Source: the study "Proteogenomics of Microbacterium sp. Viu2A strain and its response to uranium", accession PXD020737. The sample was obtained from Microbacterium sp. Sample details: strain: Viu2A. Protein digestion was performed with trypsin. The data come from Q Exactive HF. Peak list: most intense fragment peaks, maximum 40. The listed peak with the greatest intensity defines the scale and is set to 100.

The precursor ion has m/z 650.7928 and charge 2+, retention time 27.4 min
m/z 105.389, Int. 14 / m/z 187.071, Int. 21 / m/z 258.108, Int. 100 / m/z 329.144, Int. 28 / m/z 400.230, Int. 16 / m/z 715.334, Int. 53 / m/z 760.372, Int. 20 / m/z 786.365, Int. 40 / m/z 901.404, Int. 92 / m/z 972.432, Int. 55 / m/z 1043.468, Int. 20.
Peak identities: 400.230 (y4); 715.334 (y7 +AED); 786.365 (y8 +A); 901.404 (y9 +D); 972.432 (y10 +A); 1043.468 (y11 +A); 187.071 (b2 +AD); 258.108 (b3 +A); 329.144 (b4 +A)
Candidate: ADAAADAAEDAGPR
Chance of being right: 99%
PTMs: none
Formula: C51H81N17O23
Matched intensity: 93%
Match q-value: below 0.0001
Protein: Epoxide hydrolase (F6W70_01270, A0AAD3X2Z8)
Protein positions: 310-323
Residues the ladder does not order: A1-D2, A8-D10, A11-R14